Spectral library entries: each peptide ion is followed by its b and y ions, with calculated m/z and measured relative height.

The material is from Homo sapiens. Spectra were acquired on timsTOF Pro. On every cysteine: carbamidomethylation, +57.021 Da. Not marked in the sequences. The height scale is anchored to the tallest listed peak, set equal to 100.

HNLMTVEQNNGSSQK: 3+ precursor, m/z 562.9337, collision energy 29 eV
252.109 37 b2+
362.203 34 y3+
365.193 47 b3+
449.235 100 y4+
496.226 42 y9++
496.234 46 b4+
506.257 53 y5+
597.281 33 b5+
620.300 35 y6+
696.350 39 b6+
734.343 35 y7+
825.392 27 b7+
862.401 13 y8+
953.451 22 b8+
991.444 27 y9+
1090.512 11 y10+

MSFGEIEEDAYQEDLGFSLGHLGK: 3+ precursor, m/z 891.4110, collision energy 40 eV
317.218 42 y3+
366.148 81 b3+
423.170 26 b4+
454.277 45 y4+
511.299 87 y5+
552.212 42 b5+
624.383 34 y6+
665.296 89 b6+
700.862 45 y13++
711.415 100 y7+
858.483 16 y8+
915.505 43 y9+
923.382 74 b8+
939.947 47 y17++
1004.468 67 y18++
1028.589 51 y10+
1038.408 21 b9+
1061.010 81 y19++
1109.446 43 b10+
1125.532 53 y20++
1143.616 39 y11+
1154.042 85 y21++
1271.093 88 y23++

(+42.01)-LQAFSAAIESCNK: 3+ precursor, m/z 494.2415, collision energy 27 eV
261.156 54 y2+
284.160 54 b2+
490.229 83 y9++
502.266 33 b4+
637.261 15 y5+
844.456 100 b8+

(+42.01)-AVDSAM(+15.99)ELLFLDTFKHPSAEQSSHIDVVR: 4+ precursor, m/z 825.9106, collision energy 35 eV
328.150 35 b3+
373.256 25 y3+
415.182 32 b4+
486.219 74 b5+
601.367 40 y5+
633.255 46 b6+
664.334 57 y12++
712.860 62 y13++
738.426 15 y6+
762.297 40 b7+
781.390 71 y14++
825.458 54 y7+
845.437 55 y15++
875.382 32 b8+
912.490 51 y8+
969.495 100 y17++
1027.009 41 y18++
1040.548 34 y9+
1157.085 65 y20++
1213.627 59 y21++
1327.660 71 y12+
1424.713 45 y13+

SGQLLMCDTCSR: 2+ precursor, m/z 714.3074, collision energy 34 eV
262.151 78 y2+
273.119 90 b3+
386.203 44 b4+
499.287 90 b5+
523.229 100 y4+
638.256 30 y5+
798.287 61 y6+
929.327 80 y7+
1042.411 40 y8+
1155.495 19 y9+
1166.464 65 b10+

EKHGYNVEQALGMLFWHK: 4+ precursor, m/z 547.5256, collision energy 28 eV
284.172 53 y2+
365.705 83 y5++
414.704 85 b7++
452.225 59 b4+
459.736 64 y7++
470.251 66 y3+
543.254 69 b9++
578.773 81 b10++
615.289 42 b5+
617.319 73 y4+
663.826 41 b12++
729.331 47 b6+
729.346 100 b13++
730.404 39 y5+
828.400 79 b7+
861.444 39 y6+
918.465 16 y7+
957.442 27 b8+
1031.550 24 y8+
1102.587 34 y9+
1156.538 52 b10+

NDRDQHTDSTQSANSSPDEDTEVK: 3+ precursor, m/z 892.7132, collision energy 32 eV
476.271 86 y4+
610.768 94 y11++
629.264 58 b5+
720.341 24 y6+
766.323 37 b6+
785.827 72 b14++
829.344 70 b15++
872.859 27 b16++
932.421 100 y8+
1019.453 99 y9+
1215.979 78 b22++

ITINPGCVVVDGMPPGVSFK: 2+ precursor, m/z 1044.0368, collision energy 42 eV
381.213 30 y3+
442.266 100 b4+
537.303 27 y5+
596.340 51 b6+
634.356 5 y6+
731.409 26 y7+
855.439 26 b8+
862.449 53 y8+
919.471 32 y9+
954.508 19 b9+
1034.498 31 y10+
1133.566 5 y11+
1168.603 44 b11+
1232.634 30 y12+
1356.665 24 b13+
1453.718 25 b14+

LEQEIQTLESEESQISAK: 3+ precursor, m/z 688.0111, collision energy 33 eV
243.134 27 b2+
305.182 31 y3+
317.182 47 y6++
371.193 38 b3+
418.266 100 y4+
500.235 71 b4+
546.325 45 y5+
554.262 68 y10++
613.319 47 b5+
633.357 56 y6+
661.328 12 y12++
725.357 33 y13++
741.378 58 b6+
762.399 74 y7+
781.899 38 y14++
842.425 40 b7+
891.442 35 y8+
910.450 57 y16++
955.509 25 b8+
978.474 44 y9+
1084.552 9 b9+
1107.516 28 y10+
1171.584 37 b10+
1220.600 34 y11+
1321.648 22 y12+

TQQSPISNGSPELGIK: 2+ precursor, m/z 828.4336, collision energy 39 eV
230.114 95 b2+
260.197 40 y2+
317.218 100 y3+
358.172 35 b3+
430.302 30 y4+
445.204 53 b4+
542.257 6 b5+
655.341 41 b6+
656.398 34 y6+
743.430 42 y7+
800.451 23 y8+
856.416 36 b8+
913.437 7 b9+
1000.469 16 b10+
1001.526 33 y10+
1114.610 17 y11+
1211.663 39 y12+
1298.695 45 y13+
1339.649 6 b13+
1426.754 17 y14+

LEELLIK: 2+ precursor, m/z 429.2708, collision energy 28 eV
243.134 67 b2+
260.197 80 y2+
372.177 65 b3+
485.261 73 b4+
486.365 64 y4+
598.345 54 b5+
615.408 67 y5+
744.450 100 y6+